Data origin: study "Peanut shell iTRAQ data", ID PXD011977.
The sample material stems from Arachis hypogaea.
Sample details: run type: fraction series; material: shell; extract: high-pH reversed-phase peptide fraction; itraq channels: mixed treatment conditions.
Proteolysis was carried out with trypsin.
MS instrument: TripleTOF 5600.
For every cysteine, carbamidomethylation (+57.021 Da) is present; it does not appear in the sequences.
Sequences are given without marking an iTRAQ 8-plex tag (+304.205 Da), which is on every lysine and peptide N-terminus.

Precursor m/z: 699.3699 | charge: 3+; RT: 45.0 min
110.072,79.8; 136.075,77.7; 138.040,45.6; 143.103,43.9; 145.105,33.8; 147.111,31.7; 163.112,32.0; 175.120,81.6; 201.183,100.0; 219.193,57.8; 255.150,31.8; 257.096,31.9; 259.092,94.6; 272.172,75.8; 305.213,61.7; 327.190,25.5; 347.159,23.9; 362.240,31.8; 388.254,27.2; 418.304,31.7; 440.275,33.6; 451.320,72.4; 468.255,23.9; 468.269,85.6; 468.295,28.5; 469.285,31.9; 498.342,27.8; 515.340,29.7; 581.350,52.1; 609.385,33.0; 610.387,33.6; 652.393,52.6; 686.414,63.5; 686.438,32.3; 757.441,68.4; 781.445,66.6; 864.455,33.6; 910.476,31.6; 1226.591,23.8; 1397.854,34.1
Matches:
  YIAEESNDLASTLLPR [0.99]
Modifications: only the fixed ones | Calculated mass: 2095.1104 Da | Bond coverage: 10 of 15 | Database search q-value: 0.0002 | Precursor neutral mass: 2095.088 Da | Order taken from the database: S6-D8, L9-A10, S11-T12
Annotated peaks: {"175.120": "y1", "272.172": "y2", "498.342": "y4", "686.414": "y6", "468.269": "b1", "581.350": "b2", "652.393": "b3", "781.445": "b4", "910.476": "b5", "1226.591": "b8", "255.150": "y2-NH3", "440.275": "a1", "136.075": "Imm-Y", "305.213": "cleaved tag"}